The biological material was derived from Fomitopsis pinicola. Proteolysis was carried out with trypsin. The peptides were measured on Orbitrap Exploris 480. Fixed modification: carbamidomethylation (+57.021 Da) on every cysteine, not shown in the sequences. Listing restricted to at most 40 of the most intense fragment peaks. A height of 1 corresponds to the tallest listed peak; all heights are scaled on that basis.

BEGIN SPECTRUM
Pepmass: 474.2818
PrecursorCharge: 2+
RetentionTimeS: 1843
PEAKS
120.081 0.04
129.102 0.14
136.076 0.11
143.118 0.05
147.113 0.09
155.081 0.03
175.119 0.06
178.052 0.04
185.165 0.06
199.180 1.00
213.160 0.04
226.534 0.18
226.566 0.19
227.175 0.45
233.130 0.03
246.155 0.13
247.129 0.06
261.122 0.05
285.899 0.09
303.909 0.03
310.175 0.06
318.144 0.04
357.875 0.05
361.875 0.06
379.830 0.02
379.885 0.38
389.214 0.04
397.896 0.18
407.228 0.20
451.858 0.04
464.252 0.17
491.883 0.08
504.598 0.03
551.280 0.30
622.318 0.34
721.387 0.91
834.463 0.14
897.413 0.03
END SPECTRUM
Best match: IIVASGPYK
Confidence in the match: 0.99
Runners-up: none close
PTMs: none; Molecular formula: C45H74N10O12; Calculated mass: 946.5488 Da; Precursor error: +0.3 ppm; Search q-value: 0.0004; Order taken from the database: none
Assignments: {"147.113": "y1", "310.175": "y2", "407.228": "y3", "464.252": "y4", "551.280": "y5", "622.318": "y6", "721.387": "y7", "834.463": "y8", "227.175": "b2", "129.102": "y1-H2O", "389.214": "y3-H2O", "199.180": "a2", "155.081": "GP internal", "185.165": "IV-CO internal", "213.160": "IV internal", "233.130": "PY-CO internal", "261.122": "PY internal", "318.144": "GPY internal", "136.076": "immonium Y"}